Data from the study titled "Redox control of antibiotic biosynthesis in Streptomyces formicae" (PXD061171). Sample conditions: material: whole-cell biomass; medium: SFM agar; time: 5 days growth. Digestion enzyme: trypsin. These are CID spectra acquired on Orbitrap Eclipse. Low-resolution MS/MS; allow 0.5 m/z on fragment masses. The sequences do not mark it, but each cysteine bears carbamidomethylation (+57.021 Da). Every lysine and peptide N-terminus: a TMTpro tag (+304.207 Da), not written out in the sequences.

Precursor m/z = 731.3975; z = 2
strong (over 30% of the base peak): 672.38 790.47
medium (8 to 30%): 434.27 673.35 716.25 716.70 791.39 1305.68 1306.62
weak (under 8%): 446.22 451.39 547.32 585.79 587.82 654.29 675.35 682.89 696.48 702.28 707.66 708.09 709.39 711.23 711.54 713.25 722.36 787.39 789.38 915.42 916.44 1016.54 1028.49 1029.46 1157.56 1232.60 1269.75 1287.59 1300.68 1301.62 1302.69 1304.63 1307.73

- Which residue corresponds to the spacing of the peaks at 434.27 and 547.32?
  The peaks are 113.05 apart, matching leucine or isoleucine (L/I) with residue mass 113.08.

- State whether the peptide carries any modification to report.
  No, there is none to report.

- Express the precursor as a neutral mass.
  That works out to 1460.780 Da: (m/z − 1.00728) × 2.

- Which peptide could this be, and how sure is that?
  EIGADPEATVR
ID confidence: confident

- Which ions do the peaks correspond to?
    446.22 y4
  672.38 y6
  915.42 y9
  1028.49 y10
  434.27 b1
  547.32 b2
  675.35 b4
  790.47 b5
  1016.54 b7
  673.35 y6 13C
  791.39 b5 13C
  916.44 y9 13C
  1029.46 y10 13C

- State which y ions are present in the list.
  y4, y6, y9 and y10.

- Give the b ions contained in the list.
  b1, b2, b4, b5 and b7.

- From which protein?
  chorismate mutase (KY5_7676, A0A291QMI0), residues 100 to 110.